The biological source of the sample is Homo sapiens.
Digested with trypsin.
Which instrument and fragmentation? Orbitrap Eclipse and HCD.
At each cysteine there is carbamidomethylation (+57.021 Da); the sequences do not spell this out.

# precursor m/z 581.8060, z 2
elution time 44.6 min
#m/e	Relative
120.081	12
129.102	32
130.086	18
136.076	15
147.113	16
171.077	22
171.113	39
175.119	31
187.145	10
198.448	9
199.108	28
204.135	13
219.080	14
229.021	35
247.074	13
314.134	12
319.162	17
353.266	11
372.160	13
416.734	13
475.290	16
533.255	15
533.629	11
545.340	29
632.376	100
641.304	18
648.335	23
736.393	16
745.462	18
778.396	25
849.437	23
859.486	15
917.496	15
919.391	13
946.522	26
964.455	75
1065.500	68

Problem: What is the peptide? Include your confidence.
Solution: ESSNISSVALR - 0.99

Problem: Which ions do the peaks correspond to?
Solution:
y1: 175.119
y5: 545.340
y6: 632.376
y7: 745.462
y8: 859.486
y9: 946.522

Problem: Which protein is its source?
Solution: Protein unc-80 homolog (UNC80, Q8N2C7), residues 1512 to 1522.

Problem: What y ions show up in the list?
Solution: y1, y5, y6, y7, y8 and y9.

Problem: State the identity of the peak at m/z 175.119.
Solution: m/z: 175.119 | Ion: y1 | Description: the last residue (R), charge 1+